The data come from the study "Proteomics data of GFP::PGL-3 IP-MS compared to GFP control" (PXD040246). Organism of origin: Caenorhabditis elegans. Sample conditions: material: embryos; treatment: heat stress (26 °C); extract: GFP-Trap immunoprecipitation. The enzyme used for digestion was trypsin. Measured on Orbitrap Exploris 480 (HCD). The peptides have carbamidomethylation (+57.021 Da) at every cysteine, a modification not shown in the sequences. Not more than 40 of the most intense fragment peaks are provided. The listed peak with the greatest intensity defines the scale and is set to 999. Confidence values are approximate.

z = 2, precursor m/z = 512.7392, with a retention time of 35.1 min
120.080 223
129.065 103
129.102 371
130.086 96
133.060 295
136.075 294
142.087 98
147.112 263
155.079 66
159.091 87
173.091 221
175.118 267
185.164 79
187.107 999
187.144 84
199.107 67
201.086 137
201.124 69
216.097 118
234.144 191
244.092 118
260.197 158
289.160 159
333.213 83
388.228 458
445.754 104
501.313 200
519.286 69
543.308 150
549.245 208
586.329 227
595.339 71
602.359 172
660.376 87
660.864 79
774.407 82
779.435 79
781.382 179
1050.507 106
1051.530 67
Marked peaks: 120.08 is imm(F), 129.10 is y1-H2O, 130.09 is y1-NH3, 147.11 is y1, 159.09 is imm(W), 216.10 is a2, 234.14 is y2, 244.09 is b2, 333.21 is y3, 519.29 is y4, 781.38 is y6
Proposed peptides: {"DQDFWVSK": "99%"}
Modified residues: none | Intensity explained: 26% | Bond coverage: 5 of 7 | Organism: Caenorhabditis elegans | Measured neutral mass: 1023.464 Da | Stretches of unproven order: D1-Q2, D3-F4